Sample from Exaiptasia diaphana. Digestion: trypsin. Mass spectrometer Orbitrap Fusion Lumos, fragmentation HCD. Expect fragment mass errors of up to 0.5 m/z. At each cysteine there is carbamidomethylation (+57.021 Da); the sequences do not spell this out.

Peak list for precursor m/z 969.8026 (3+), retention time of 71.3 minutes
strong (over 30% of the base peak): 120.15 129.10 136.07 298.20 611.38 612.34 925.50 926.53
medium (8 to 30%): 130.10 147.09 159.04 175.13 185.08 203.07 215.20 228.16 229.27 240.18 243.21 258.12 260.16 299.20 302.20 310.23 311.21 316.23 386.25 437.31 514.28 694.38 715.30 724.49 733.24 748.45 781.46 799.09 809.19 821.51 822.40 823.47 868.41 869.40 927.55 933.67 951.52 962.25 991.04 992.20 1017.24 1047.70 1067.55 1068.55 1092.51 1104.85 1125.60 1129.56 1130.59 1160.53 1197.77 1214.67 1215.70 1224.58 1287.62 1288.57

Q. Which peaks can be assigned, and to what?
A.
imm F	120.15
y1-H2O	129.10
imm Y	136.07
y1	147.09
a2	175.13
b2-H2O	185.08
b2	203.07
y3^2+	229.27
b3-H2O	298.20
y2	310.23
b3	316.23
y4	514.28
y5	611.38
y5 isotope	612.34
y6	724.49
y7	781.46
y8	868.41
y17^2+	933.67
y9-H2O	951.52
y18^2+	991.04
y19^2+	1047.70
b20^2+	1092.51
y10 or b10	1129.56
b22^2+	1197.77
y12	1287.62
y12 isotope	1288.57

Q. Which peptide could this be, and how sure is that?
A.
1) TTLEQQLLDSYKEASACTSGLPGFYK (confidence 0.99)

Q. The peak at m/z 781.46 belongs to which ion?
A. The peak at m/z 781.46 is y7: the last 7 residues (GLPGFYK), charge 1+.

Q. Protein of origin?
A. FERM domain-containing protein 8 (A0A913WUF5), residues 289 to 314; it is shared, with other genes numbering 1.

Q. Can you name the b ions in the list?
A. b2, b3, b20 and b22.